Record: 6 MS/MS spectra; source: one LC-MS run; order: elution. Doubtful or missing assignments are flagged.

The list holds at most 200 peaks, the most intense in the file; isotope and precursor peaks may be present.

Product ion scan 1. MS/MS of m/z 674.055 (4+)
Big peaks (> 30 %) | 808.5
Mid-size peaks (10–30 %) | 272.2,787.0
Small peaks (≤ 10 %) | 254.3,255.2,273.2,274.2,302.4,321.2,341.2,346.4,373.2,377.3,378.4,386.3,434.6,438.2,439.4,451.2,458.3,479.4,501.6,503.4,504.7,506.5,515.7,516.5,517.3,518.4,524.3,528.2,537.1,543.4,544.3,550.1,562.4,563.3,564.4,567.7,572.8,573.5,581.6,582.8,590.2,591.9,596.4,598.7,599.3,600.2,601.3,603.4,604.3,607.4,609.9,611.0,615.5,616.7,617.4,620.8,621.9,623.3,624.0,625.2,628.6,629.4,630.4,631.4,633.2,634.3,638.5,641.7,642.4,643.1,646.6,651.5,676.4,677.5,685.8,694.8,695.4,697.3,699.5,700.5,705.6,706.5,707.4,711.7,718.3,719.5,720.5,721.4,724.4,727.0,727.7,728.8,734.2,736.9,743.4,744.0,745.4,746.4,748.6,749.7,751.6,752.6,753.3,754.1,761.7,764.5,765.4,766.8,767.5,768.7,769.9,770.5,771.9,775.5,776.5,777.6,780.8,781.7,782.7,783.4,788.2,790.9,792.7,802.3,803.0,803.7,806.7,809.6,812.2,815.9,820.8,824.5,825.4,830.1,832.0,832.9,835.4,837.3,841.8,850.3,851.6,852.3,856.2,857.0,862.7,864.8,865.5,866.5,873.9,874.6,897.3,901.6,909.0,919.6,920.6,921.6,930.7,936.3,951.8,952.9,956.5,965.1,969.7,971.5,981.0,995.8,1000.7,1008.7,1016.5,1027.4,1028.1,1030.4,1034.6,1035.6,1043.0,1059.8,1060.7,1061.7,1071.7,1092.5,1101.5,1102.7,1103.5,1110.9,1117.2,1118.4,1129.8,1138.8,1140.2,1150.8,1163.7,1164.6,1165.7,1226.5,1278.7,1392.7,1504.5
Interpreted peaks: 272.2 is y2, 630.4 is b10^2, 752.6 is b12^2, 808.5 is b19^3
ID: [+42.0106]-M[+15.9949]DSESRHENDEDGSVK[+304.2054]GADPR
Match confidence: 0.90
Competing matches: n/a
Bonds covered: 3 of 20; Order not fixed by the main ion series: M1-D10, E11-D12, G13-D19, P20-R21

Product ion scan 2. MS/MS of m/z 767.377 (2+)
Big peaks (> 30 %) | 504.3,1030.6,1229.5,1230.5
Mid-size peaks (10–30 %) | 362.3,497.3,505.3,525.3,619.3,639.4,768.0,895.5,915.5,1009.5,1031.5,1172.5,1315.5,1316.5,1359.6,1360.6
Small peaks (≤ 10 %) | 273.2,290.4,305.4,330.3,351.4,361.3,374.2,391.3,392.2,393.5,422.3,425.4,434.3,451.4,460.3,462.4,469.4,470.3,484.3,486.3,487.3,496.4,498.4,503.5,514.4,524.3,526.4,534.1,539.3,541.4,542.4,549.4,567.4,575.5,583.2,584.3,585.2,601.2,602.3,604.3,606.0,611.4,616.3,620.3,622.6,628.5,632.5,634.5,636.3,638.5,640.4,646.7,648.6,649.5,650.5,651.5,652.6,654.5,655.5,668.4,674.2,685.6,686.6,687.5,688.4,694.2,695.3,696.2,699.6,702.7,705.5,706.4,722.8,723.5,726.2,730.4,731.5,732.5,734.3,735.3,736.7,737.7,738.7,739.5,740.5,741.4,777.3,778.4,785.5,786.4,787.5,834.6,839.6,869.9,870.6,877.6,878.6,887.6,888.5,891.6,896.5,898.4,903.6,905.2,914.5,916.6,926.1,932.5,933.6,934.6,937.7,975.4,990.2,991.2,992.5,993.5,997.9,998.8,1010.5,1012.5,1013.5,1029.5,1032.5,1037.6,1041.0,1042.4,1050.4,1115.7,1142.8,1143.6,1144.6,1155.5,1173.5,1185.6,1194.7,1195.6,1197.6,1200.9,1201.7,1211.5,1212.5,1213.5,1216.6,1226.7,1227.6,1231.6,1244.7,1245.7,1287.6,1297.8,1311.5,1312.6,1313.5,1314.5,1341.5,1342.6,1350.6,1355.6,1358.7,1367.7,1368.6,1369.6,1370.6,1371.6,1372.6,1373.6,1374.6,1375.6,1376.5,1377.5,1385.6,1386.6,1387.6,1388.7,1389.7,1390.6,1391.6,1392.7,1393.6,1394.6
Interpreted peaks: 391.3 is y3, 504.3 is y4, 619.3 is y5, 895.5 is y7, 1009.5 is y8, 1172.5 is y9, 362.3 is b1, 525.3 is b2, 639.4 is b3, 786.4 is b4, 915.5 is b5, 1030.6 is b6, 1143.6 is b7, 1244.7 is b8, 1359.6 is b9, 273.2 is y2-NH3, 374.2 is y3-NH3, 486.3 is y4-H2O, 730.4 is y6-H2O, 992.5 is y8-NH3, 1013.5 is b6-NH3, 1342.6 is b9-NH3, 497.3 is a2, 392.2 is y3 M+1, 526.4 is b2 M+1, 620.3 is y5 M+1, 640.4 is b3 M+1, 787.5 is b4 M+1, 896.5 is y7 M+1, 916.6 is b5 M+1, 993.5 is y8-NH3 M+1, 1010.5 is y8 M+1, 1031.5 is b6 M+1, 1144.6 is b7 M+1, 1173.5 is y9 M+1, 1245.7 is b8 M+1, 1360.6 is b9 M+1
ID: [+304.2054]-GYNFEDLTDR
Match confidence: 0.99
Competing matches: n/a
Bonds covered: 9 of 9; Order not fixed by the main ion series: none

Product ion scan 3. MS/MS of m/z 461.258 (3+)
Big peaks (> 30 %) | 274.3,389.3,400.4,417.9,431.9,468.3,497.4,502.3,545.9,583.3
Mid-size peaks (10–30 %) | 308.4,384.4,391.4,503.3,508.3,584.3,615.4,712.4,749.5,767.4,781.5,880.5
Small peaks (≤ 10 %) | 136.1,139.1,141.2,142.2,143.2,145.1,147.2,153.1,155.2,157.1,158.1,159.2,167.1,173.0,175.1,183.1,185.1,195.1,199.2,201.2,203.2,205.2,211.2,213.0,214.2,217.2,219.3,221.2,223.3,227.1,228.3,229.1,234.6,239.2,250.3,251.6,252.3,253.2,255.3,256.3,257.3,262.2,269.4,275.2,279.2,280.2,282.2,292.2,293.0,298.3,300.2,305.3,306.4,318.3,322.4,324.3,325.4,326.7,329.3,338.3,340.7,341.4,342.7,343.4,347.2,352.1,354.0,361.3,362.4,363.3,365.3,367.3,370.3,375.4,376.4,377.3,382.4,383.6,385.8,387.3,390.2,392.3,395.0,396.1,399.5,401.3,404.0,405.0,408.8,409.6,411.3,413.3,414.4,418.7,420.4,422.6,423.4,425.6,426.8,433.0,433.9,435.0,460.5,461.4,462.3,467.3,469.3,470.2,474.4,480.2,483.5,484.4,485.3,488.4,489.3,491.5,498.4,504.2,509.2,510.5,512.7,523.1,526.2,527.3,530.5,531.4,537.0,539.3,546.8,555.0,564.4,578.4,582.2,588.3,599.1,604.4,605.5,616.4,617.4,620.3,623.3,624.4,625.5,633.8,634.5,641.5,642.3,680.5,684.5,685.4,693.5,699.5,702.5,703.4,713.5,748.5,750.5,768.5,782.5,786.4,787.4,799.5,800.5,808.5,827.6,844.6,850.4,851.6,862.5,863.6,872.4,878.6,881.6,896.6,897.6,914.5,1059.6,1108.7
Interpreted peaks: 175.1 is y1, 274.3 is y2, 389.3 is y3, 502.3 is y4, 251.6 is y4^2, 615.4 is y5, 308.4 is y5^2, 702.5 is y6, 799.5 is y7, 400.4 is y7^2, 468.3 is b1, 583.3 is b2, 680.5 is b3, 767.4 is b4, 384.4 is b4^2, 880.5 is b5, 497.4 is b6^2, 555.0 is b7^2, 684.5 is y6-H2O, 781.5 is y7-H2O, 391.4 is y7-H2O^2, 749.5 is b4-H2O, 375.4 is b4-H2O^2, 862.5 is b5-H2O, 431.9 is b5-H2O^2, 488.4 is b6-H2O^2, 545.9 is b7-H2O^2, 136.1 is imm Y, 390.2 is y3 M+1, 469.3 is b1 M+1, 503.3 is y4 M+1, 584.3 is b2 M+1, 616.4 is y5 M+1, 685.4 is y6-H2O M+1, 703.4 is y6 M+1, 750.5 is b4-H2O M+1, 768.5 is b4 M+1, 782.5 is y7-H2O M+1, 800.5 is y7 M+1, 863.6 is b5-H2O M+1, 881.6 is b5 M+1
ID: [+304.2054]-YDPSLLDVR
Match confidence: 0.99
Competing matches: n/a
Bonds covered: 8 of 8; Order not fixed by the main ion series: none

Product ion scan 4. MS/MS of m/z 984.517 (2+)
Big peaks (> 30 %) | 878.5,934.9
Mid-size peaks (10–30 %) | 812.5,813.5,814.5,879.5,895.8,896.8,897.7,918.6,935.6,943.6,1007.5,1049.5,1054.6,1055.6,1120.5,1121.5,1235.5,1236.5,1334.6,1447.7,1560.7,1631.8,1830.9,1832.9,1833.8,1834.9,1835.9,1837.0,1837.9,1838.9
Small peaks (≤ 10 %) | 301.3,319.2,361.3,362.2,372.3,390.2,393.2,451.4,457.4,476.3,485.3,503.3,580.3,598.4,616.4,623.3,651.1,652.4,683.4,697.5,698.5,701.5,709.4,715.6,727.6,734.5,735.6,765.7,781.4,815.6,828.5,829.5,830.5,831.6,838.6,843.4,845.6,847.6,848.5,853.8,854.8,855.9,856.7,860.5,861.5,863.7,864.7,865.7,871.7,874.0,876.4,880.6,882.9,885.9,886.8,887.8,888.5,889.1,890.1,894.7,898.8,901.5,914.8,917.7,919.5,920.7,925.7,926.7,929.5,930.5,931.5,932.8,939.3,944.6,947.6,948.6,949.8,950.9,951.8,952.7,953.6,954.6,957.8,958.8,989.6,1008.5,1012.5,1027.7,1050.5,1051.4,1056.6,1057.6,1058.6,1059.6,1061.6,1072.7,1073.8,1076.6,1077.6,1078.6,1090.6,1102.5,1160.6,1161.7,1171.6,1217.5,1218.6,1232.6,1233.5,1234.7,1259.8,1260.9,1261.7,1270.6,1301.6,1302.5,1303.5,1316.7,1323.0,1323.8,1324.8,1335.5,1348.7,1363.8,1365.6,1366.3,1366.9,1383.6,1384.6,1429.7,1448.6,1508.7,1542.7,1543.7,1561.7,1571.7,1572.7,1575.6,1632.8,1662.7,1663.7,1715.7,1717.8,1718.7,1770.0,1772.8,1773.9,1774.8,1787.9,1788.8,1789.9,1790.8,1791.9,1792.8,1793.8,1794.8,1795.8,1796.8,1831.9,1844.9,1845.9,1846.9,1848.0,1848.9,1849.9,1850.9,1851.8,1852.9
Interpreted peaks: 390.2 is y3, 918.6 is y9, 1793.8 is b16, 372.3 is y3-H2O, 503.3 is b2-NH3, 616.4 is b3-NH3, 888.5 is b6-H2O, 1560.7 is b14-H2O, 878.5 is a6, 919.5 is y9 M+1, 1794.8 is b16 M+1
ID: [+304.2054]-SQISADSGVSLASASQR
Match confidence: 0.35
Competing matches: n/a

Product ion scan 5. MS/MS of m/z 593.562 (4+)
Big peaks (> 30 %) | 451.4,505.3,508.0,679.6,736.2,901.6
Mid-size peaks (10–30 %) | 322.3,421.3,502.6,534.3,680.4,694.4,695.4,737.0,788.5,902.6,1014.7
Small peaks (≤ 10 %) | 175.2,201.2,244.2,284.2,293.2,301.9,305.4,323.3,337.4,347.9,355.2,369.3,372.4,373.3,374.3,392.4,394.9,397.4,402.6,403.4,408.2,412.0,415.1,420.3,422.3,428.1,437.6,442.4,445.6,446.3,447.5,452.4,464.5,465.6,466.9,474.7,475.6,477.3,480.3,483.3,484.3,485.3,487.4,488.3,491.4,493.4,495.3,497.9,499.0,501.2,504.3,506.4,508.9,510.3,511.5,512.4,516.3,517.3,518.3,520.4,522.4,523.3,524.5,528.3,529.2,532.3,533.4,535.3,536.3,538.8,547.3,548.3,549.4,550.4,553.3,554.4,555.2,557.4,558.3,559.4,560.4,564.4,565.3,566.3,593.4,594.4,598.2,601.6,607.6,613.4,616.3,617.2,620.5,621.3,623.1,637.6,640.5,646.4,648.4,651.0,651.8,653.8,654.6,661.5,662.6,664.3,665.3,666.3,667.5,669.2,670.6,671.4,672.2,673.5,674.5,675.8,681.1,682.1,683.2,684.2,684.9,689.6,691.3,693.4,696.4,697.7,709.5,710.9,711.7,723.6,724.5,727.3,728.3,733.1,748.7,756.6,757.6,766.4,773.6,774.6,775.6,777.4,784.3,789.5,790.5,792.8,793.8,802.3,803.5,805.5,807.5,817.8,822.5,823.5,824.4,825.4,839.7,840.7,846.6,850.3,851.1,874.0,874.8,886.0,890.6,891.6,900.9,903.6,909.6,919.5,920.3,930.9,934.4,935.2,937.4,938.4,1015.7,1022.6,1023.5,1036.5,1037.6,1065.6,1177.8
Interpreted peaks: 175.2 is y1, 322.3 is y2, 421.3 is y3, 534.3 is y4, 694.4 is y5, 822.5 is y6, 1065.6 is y8, 679.6 is y10^2, 736.2 is y11^2, 934.4 is y15^2, 392.4 is b1, 505.3 is b2, 673.5 is b4, 788.5 is b5, 394.9 is b5^2, 901.6 is b6, 451.4 is b6^2, 1014.7 is b7, 508.0 is b7^2, 477.3 is a2, 422.3 is y3 M+1, 506.4 is b2 M+1, 535.3 is y4 M+1, 674.5 is b4 M+1, 695.4 is y5 M+1, 789.5 is b5 M+1, 823.5 is y6 M+1, 902.6 is b6 M+1, 1015.7 is b7 M+1
ID: [+304.2054]-SLPADILYEDQQC[+57.0215]LVFR
Match confidence: 0.99
Competing matches: n/a
Bonds covered: 13 of 16; Order not fixed by the main ion series: P3-A4, Y8-E9, D10-Q11

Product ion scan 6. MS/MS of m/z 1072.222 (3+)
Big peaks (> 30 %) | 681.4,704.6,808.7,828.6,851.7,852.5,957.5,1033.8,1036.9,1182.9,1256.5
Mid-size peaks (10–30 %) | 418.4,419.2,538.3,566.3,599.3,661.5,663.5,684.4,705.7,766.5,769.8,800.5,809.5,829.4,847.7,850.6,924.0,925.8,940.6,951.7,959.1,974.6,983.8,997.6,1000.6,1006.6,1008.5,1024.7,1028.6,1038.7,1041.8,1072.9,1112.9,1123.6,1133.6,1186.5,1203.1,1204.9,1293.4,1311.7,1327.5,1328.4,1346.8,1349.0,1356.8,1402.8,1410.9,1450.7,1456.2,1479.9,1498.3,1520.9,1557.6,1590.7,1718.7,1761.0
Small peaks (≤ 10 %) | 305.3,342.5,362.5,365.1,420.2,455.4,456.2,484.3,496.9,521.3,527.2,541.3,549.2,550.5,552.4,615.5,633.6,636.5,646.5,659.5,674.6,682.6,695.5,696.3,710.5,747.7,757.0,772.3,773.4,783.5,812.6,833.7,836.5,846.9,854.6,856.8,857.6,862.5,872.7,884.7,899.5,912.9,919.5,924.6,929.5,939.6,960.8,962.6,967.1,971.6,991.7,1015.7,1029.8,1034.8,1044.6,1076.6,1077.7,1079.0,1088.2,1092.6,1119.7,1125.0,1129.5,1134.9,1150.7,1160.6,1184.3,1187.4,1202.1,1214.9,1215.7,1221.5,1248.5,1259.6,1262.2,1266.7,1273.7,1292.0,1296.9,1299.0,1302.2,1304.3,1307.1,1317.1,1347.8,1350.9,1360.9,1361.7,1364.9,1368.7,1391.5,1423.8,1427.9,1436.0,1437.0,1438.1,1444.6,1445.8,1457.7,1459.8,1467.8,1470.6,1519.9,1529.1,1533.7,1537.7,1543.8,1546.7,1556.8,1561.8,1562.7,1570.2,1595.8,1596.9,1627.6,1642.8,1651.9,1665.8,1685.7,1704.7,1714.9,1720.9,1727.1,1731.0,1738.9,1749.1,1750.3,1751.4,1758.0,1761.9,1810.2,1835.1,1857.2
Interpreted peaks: none
ID: unidentified

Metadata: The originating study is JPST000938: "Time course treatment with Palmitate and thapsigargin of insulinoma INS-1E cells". The sample was obtained from Rattus rattus. Sample details: material: INS-1E insulinoma cells; strain: INS-1E. Digestion was done with trypsin. Which instrument and fragmentation? LTQ Orbitrap Velos and CID. Expect fragment mass errors of up to 0.5 m/z.